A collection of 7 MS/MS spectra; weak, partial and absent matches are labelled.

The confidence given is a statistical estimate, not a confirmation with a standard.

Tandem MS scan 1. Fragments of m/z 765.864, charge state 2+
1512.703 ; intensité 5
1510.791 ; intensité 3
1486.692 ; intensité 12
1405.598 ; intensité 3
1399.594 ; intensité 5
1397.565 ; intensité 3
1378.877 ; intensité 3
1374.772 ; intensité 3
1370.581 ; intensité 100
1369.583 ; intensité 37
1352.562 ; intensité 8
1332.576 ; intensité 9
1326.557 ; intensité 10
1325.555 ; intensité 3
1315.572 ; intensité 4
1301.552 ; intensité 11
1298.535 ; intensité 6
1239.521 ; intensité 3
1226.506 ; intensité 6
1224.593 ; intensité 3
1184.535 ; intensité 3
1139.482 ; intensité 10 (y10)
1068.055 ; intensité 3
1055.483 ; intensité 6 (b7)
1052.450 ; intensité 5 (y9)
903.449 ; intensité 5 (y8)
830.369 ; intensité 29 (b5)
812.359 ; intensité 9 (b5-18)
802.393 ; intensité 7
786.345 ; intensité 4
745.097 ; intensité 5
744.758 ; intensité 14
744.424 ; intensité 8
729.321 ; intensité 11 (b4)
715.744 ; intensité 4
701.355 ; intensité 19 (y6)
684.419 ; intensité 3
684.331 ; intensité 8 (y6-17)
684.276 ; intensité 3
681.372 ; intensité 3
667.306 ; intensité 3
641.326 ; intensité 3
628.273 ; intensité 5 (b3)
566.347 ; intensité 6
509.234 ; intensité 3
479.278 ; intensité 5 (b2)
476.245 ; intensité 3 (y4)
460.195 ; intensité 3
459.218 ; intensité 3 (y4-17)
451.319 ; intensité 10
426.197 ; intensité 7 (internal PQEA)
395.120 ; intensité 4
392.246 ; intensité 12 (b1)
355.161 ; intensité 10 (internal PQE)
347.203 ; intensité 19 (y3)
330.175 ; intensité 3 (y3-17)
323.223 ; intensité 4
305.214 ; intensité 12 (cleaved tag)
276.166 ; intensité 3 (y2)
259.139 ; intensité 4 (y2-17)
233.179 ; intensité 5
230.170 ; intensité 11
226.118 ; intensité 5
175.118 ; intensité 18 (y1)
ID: [+304.2071]-SSC[+45.9877]TTPQEATR [0.90]
Protein match: Trifunctional enzyme subunit alpha, mitochondrial (Hadha, Q8BMS1); Neutral mass: 1529.713 Da

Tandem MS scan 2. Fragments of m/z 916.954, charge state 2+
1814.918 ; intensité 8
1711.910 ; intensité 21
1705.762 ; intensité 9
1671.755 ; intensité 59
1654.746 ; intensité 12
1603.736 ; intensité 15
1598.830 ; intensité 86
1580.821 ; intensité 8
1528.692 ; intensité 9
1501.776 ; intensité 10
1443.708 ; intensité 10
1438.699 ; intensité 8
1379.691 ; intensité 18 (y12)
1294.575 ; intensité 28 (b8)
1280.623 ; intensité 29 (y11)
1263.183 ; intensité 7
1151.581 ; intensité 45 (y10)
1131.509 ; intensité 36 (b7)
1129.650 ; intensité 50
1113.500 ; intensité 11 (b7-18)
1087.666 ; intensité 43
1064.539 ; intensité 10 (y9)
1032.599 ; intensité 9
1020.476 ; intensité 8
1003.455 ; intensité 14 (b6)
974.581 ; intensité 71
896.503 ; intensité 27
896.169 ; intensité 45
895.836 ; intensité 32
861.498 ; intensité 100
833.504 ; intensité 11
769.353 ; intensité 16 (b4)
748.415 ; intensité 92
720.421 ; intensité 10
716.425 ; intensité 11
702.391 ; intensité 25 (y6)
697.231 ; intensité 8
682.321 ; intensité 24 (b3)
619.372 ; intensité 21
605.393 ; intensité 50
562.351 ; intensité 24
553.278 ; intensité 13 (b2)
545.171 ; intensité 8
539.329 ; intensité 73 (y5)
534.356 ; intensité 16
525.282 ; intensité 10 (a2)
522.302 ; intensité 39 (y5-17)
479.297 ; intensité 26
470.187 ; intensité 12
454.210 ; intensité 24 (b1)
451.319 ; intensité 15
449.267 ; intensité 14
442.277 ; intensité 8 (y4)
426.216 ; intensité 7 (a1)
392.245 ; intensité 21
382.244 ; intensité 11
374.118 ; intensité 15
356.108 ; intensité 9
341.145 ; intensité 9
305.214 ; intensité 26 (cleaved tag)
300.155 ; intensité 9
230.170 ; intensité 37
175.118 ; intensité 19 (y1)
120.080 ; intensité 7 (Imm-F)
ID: [+304.2071]-C[+45.9877]VESFSQYPPLGR [0.90]
Protein match: Elongation factor 1-alpha 2 (Eef1a2, P62631); Neutral mass: 1831.893 Da

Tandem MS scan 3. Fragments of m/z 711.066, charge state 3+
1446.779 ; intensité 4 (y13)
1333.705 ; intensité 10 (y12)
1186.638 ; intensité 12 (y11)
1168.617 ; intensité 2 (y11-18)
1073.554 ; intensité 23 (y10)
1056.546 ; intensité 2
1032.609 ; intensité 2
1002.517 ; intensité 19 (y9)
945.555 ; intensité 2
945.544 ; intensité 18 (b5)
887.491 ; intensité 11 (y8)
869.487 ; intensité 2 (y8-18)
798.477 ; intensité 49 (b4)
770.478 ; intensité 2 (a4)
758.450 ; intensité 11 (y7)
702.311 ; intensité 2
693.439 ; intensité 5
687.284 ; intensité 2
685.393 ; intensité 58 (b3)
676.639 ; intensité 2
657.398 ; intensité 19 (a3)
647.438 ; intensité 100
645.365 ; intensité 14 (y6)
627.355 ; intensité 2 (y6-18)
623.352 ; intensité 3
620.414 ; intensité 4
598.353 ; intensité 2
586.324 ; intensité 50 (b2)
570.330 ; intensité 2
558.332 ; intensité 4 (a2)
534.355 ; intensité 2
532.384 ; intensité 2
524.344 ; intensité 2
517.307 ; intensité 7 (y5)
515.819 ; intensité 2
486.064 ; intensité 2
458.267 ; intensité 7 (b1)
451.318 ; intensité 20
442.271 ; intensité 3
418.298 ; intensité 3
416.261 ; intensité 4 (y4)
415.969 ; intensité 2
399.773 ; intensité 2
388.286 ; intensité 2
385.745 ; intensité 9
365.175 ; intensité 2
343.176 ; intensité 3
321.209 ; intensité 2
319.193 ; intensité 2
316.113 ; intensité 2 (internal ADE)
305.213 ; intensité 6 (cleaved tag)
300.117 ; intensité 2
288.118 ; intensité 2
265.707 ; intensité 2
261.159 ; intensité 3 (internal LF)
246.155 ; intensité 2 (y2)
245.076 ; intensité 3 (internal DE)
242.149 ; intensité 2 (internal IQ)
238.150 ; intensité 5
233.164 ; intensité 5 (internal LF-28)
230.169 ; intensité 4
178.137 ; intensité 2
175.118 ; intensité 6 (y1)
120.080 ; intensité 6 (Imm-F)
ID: (tmtpro)-H(ox)QVLFIADEIQTGLAR [0.75]
Neutral mass: 2130.176 Da

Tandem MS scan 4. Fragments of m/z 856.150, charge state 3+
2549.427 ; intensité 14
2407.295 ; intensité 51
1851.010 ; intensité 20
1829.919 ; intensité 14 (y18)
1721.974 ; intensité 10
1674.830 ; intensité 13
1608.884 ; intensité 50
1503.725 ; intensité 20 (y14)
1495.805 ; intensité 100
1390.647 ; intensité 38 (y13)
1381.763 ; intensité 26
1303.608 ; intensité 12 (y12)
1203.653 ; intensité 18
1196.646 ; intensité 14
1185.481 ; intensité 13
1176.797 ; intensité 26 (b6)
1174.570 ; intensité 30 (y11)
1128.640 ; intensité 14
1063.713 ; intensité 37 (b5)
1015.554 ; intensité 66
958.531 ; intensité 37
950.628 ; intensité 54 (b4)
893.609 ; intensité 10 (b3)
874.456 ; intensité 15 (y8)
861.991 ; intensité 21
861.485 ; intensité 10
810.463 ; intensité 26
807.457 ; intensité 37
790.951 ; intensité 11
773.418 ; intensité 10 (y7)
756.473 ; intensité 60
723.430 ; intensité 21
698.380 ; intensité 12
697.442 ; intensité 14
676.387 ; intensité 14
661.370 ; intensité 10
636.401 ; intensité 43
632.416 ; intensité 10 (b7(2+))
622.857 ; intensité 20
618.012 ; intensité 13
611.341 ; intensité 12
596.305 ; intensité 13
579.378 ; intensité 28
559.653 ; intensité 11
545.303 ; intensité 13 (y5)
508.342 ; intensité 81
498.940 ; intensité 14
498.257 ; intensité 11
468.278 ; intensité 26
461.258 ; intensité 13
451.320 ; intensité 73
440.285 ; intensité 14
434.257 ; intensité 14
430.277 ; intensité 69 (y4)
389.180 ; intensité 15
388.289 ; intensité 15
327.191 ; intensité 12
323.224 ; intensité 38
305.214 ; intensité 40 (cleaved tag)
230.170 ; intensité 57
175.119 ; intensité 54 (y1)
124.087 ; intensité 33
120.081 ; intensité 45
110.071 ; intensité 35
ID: (tmtpro)-K(tmtpro)GVGIISEGNETVEDIAAR [0.99]
PTMs: a TMTpro tag on the N-terminus and a TMTpro tag on K1; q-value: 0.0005; Neutral mass: 2565.428 Da; Termini: one end was not made by the enzyme

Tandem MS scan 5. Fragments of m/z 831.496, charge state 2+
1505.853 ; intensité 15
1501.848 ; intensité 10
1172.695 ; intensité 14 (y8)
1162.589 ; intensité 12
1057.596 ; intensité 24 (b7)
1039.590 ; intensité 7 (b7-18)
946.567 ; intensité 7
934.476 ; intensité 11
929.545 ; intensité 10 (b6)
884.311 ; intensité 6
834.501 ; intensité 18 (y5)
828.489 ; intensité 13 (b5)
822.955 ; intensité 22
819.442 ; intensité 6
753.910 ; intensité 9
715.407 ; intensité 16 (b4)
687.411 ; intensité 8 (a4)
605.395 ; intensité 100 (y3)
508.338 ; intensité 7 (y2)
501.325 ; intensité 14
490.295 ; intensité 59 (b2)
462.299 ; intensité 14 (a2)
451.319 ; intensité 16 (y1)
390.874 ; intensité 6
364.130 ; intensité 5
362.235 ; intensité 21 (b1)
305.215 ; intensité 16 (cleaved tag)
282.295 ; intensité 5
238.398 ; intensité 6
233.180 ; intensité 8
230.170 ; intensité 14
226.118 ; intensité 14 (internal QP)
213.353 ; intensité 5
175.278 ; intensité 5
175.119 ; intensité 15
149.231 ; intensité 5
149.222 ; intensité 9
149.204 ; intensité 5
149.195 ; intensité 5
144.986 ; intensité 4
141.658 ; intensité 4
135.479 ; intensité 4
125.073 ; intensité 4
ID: (tmtpro)-GQPQLTQPGK(tmtpro) [0.99]
PTMs: a TMTpro tag on the N-terminus and a TMTpro tag on K10; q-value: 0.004; Protein match: Protein NDRG2 (Ndrg2, Q9QYG0); Neutral mass: 1660.977 Da; Termini: one end was not made by the enzyme

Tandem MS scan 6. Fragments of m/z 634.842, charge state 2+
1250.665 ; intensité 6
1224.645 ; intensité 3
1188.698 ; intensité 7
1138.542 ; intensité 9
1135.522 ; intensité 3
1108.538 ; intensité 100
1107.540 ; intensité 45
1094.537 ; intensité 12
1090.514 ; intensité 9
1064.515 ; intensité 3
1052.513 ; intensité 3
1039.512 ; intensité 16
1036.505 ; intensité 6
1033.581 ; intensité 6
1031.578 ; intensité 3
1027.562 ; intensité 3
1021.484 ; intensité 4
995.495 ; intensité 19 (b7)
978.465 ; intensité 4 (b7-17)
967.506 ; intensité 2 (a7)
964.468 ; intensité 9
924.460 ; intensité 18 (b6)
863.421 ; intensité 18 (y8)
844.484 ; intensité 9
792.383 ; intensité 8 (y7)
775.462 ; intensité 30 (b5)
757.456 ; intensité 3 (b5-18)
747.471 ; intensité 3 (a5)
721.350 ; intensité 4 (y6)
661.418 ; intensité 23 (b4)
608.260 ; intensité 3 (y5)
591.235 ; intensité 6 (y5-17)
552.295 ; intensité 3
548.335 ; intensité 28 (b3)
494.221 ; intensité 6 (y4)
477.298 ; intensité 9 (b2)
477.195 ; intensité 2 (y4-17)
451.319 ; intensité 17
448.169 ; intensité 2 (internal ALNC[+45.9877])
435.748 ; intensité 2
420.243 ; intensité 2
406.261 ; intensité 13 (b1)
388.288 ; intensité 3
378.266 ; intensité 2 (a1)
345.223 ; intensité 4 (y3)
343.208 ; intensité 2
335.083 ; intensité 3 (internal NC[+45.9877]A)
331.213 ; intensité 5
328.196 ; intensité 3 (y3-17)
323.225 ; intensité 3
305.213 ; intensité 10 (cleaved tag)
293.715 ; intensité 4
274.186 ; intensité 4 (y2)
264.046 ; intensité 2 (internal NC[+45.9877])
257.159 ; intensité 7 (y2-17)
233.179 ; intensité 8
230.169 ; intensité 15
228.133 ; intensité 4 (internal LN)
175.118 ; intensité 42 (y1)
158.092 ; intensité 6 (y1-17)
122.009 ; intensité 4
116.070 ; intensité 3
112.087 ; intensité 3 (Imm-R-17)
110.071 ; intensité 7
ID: [+304.2071]-TAALNC[+45.9877]AVR [0.90]
Protein match: Myosin-binding protein C, fast-type (Mybpc2, Q5XKE0); Neutral mass: 1267.669 Da

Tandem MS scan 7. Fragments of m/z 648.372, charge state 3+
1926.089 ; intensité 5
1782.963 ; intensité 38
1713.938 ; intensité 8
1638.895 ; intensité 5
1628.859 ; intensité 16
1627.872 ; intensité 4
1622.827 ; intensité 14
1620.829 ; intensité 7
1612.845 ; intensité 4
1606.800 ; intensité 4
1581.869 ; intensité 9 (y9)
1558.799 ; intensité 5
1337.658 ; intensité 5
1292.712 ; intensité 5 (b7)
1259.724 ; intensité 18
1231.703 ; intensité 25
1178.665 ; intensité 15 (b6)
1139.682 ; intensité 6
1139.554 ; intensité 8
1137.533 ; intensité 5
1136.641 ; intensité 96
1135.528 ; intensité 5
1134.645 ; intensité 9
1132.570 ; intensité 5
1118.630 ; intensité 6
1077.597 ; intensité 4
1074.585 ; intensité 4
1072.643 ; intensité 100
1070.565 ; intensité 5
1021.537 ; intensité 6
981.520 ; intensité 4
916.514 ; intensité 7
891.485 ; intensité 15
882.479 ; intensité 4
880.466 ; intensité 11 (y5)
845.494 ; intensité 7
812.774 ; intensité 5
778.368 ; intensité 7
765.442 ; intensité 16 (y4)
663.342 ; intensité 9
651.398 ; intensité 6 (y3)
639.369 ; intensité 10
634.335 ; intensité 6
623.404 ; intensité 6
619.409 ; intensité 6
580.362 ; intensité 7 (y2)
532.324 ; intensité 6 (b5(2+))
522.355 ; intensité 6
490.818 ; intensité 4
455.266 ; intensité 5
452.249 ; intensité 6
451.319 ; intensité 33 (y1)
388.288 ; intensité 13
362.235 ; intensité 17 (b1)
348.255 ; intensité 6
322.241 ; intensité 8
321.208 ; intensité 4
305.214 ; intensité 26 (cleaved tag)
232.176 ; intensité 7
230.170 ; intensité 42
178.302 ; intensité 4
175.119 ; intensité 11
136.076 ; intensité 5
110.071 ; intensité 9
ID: (tmtpro)-GPGK(tmtpro)N(deam)DNAEK(tmtpro) [0.95]
PTMs: a TMTpro tag on the N-terminus, a TMTpro tag on K4, deamidation on N5 and a TMTpro tag on K10; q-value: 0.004; Protein match: Ran-specific GTPase-activating protein (Ranbp1, P34022); Neutral mass: 1942.094 Da

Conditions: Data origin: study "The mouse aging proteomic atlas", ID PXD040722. The sample originates from Mus musculus. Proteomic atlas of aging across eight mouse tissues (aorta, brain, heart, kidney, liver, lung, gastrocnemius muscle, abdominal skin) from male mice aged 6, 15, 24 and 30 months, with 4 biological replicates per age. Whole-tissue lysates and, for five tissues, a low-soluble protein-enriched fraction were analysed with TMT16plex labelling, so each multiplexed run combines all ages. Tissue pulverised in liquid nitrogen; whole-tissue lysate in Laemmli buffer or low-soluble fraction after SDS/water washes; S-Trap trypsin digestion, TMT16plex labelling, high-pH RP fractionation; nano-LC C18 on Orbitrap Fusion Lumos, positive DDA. Enzyme used for proteolysis: trypsin. Analysis was carried out on Orbitrap Fusion Lumos.